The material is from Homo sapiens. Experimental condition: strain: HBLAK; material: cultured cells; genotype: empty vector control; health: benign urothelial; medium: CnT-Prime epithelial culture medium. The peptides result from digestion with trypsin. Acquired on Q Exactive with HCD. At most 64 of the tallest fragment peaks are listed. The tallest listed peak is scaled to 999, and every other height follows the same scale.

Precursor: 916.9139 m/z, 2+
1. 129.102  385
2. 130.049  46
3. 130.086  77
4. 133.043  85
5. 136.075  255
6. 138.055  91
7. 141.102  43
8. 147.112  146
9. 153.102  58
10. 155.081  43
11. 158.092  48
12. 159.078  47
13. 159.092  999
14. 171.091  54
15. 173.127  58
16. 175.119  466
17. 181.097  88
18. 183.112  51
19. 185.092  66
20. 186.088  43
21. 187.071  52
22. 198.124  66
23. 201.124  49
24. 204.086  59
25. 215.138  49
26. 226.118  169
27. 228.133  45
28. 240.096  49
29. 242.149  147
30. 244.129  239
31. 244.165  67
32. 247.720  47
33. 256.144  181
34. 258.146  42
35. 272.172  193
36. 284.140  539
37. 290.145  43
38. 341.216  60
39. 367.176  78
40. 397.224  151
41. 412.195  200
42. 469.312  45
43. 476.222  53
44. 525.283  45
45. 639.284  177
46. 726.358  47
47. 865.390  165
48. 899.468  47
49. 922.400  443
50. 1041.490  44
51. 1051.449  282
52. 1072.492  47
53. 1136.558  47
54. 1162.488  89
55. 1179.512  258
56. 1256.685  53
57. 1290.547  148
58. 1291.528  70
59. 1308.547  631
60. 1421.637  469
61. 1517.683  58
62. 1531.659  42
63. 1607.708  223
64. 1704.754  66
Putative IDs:
#1 (cam)-APWIEQEGPEYWDR	favoured
Peaks accounted for: 136.08 [imm Y], 155.08 [int GP], 158.09 [y1-NH3], 159.09 [imm W], 175.12 [y1], 187.07 [int EG], 198.12 [a2], 226.12 [b2], 256.14 [int PW-CO], 284.14 [int PW], 290.15 [y2], 397.22 [int PWI], 412.20 [b3], 476.22 [y3], 525.28 [b4], 639.28 [y4], 865.39 [y6], 922.40 [y7], 1051.45 [y8], 1162.49 [y9-NH3], 1179.51 [y9], 1290.55 [y10-H2O], 1291.53 [y10-NH3], 1308.55 [y10], 1421.64 [y11], 1607.71 [y12], 1704.75 [y13]